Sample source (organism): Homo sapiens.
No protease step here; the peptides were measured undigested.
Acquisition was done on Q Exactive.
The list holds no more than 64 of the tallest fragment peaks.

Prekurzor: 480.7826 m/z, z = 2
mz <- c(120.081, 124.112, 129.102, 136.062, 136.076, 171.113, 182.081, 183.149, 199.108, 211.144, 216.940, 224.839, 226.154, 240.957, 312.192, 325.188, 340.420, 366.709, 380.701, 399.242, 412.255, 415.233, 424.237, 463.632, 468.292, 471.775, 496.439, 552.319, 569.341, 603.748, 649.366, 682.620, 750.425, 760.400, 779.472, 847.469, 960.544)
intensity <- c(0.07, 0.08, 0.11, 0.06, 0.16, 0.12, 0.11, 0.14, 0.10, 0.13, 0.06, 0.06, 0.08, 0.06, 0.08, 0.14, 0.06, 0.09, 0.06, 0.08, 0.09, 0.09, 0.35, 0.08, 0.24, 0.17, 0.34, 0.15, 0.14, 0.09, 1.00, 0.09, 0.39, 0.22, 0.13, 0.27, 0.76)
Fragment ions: 182.081 y1 | 552.319 y5 | 649.366 y6 | 325.188 y6++ | 847.469 y8 | 424.237 y8++ | 211.144 b2 | 312.192 b3 | 779.472 b8 | 366.709 y7-H2O++ | 415.233 y8-H2O++ | 183.149 a2 | 471.775 parent-H2O++ | 171.113 internal-PT-CO | 199.108 internal-PT | 226.154 internal-PK | 468.292 internal-PKGGK | 136.076 imm Y
Match: LPTPKGGKY
Reliability: 95%
Close rivals: none
Chemical formula: C45H73N11O12
Calculated mass: 959.5440 Da
Error: +6.9 ppm
Organism: Homo sapiens